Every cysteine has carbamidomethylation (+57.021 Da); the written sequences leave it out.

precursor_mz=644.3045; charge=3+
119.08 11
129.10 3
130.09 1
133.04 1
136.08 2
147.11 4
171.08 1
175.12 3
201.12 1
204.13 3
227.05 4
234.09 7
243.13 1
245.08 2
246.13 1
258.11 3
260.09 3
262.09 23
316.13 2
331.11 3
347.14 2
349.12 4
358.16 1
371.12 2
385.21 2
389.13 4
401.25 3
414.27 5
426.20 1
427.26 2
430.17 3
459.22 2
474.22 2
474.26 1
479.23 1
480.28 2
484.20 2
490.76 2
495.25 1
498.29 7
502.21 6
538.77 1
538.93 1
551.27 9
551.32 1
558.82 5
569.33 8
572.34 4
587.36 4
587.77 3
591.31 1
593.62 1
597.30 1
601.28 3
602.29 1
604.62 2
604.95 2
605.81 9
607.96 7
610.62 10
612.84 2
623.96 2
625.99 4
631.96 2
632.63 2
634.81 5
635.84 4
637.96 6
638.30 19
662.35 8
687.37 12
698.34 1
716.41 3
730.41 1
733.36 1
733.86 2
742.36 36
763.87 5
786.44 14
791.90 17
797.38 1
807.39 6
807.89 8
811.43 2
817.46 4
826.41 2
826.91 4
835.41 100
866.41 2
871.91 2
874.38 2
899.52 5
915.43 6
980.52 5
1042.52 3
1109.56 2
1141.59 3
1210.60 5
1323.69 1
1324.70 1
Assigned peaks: 175.12 = y1+, 587.36 = y5+, 817.46 = y7+, 980.52 = y8+, 490.76 = y8++, 1109.56 = y9+, 1210.60 = y10+, 605.81 = y10++, 1323.69 = y11+, 662.35 = y11++, 742.36 = y12++, 791.90 = y13++, 835.41 = y14++, 915.43 = y15++, 610.62 = y15+++, 262.09 = b2+, 349.12 = b3+, 733.36 = y12-H2O++, 733.86 = y12-NH3++, 826.41 = y14-H2O++, 826.91 = y14-NH3++, 331.11 = b3-H2O+, 430.17 = b4-H2O+, 234.09 = a2+, 638.30 = p-H2O+++, 347.14 = CSV internal, 133.04 = C(cam) immonium, 136.08 = Y immonium, 1324.70 = y11+ M+1
Proposed peptide: TCSVCITEYTEGNKLR
Match probability: 99%
PTMs: only the fixed ones; Chemical formula: C79H131N23O29S2; Error: -0.4 ppm; Intensity explained: 55%; Observed mass: 1929.892 Da; Order not fixed by the main ion series: T10-E11, G12-L15

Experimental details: Conditions of this sample: run type: standard. Ions fragmented via HCD. The sample consists of synthetic peptides.